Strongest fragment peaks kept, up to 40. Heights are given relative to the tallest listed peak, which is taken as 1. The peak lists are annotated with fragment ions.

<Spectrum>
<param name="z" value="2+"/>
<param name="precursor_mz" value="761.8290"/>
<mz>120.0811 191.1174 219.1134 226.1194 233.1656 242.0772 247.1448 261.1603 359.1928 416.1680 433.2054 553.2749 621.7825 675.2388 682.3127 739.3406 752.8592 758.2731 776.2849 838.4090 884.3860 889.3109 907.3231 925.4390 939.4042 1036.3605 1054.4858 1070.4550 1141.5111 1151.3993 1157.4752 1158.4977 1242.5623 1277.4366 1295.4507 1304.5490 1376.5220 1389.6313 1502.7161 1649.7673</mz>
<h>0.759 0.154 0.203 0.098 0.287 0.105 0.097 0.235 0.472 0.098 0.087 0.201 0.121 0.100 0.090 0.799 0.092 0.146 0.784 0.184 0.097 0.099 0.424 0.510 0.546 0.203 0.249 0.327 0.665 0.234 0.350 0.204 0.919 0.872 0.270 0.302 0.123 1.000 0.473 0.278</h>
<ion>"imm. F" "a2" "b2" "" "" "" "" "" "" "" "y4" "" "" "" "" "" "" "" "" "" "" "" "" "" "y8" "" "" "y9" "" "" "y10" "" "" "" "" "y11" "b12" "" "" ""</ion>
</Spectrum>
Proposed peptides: {"FAFSMYDLDNDGK": "very strong, 99%"}
Modifications: none
Elemental formula: C68H95N15O23S
Calculated mass: 1521.6446 Da
Backbone bonds with an ion: 6 of 12
Order taken from the database: F1-A2, Y6-D9, N10-G12

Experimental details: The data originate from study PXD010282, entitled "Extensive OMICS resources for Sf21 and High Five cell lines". Organisms in this study: Spodoptera frugiperda and Trichoplusia ni. Sample details: strain: High Five; material: cells; extract: tryptic peptides, high pH reversed-phase prefractionated; method: MaxQuant Andromeda peak list, HCD FTMS. The peptides come from proteins digested with trypsin. Where isotope peaks gave a fragment's charge, it was converted to its singly charged m/z.